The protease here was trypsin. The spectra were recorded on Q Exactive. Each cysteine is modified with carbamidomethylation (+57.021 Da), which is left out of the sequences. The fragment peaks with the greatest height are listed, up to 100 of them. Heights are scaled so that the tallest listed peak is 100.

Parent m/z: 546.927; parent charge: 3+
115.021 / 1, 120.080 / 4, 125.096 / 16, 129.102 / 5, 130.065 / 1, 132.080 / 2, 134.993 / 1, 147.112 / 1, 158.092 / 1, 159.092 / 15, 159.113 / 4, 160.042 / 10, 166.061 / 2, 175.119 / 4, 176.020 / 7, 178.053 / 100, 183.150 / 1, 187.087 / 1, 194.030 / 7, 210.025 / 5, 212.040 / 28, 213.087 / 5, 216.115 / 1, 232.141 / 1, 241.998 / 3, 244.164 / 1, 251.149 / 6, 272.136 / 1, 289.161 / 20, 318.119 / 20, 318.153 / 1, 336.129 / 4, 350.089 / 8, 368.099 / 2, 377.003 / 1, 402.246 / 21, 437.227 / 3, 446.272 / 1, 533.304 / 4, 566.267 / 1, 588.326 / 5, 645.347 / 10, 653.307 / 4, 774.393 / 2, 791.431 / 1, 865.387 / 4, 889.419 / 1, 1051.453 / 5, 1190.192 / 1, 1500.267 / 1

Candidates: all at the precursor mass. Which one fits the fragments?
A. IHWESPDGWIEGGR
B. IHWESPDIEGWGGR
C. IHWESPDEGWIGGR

C, sequence IHWESPDEGWIGGR. Matching the b and y ions to the spectrum gives 10 for A, 10 for B and 14 for C.

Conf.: 0.99
Marked peaks: 175.12 y1+ | 232.14 y2+ | 289.16 y3+ | 402.25 y4+ | 588.33 y5+ | 645.35 y6+ | 774.39 y7+ | 889.42 y8+ | 251.15 b2+ | 437.23 b3+ | 566.27 b4+ | 653.31 b5+ | 865.39 b7+ | 1051.45 b9+ | 158.09 y1-NH3+ | 272.14 y3-NH3+ | 318.15 b5-H2O++ | 159.09 Imm-W